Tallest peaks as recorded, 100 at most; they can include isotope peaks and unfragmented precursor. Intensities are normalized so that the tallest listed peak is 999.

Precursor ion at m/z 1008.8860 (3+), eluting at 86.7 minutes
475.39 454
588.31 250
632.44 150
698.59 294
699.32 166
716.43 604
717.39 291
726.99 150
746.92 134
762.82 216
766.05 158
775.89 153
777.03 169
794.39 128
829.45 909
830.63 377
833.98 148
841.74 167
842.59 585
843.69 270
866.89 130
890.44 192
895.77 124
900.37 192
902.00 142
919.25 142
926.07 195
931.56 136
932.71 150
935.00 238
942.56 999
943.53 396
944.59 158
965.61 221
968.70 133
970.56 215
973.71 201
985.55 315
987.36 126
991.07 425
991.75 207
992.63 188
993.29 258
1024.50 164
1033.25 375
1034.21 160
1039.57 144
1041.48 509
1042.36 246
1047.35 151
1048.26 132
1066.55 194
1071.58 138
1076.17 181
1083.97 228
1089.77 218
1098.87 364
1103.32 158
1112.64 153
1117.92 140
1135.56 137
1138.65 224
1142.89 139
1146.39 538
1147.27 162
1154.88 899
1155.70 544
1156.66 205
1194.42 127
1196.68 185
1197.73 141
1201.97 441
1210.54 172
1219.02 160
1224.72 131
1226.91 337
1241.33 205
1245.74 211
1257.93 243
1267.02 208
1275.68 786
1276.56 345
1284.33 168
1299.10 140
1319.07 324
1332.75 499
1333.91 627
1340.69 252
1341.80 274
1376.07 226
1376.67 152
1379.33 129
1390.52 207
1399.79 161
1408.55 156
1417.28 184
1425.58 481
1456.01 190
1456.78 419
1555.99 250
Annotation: 475.39 y4, 588.31 y5, 716.43 y6, 717.39 y6 iso1, 829.45 y7, 830.63 y7 iso1, 842.59 b15++ or b7, 935.00 b17++, 942.56 y8, 943.53 y8 iso1, 970.56 b8, 1033.25 b19-H2O++, 1089.77 b20-H2O++, 1098.87 b20++, 1138.65 y10-H2O, 1146.39 b21-H2O++, 1156.66 y10, 1196.68 b10, 1197.73 b10 iso1, 1275.68 b23++, 1341.80 y12, 1390.52 b25++, 1425.58 b26++, 1456.78 y13
First choice: TIEDLRNKILTATVDNAN[+0.9840]VLLQIDNAR
P(correct): 0.65
Could also be: TIEDLRNKILTATVDN[+0.9840]ANVLLQIDNAR (0.20); TIEDLRN[+0.9840]KILTATVDNANVLLQIDNAR (0.05)
Protein: Keratin, type I cytoskeletal 14 (KRT14, P02533)

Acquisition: The specimen is from Homo sapiens. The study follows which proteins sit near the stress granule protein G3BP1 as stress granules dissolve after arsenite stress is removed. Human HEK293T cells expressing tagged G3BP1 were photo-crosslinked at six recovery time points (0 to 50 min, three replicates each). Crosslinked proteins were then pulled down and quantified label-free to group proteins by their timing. The proteins were cleaved with trypsin. Acquired on LTQ Orbitrap with CID. Fragment m/z values are accurate only to about 0.5.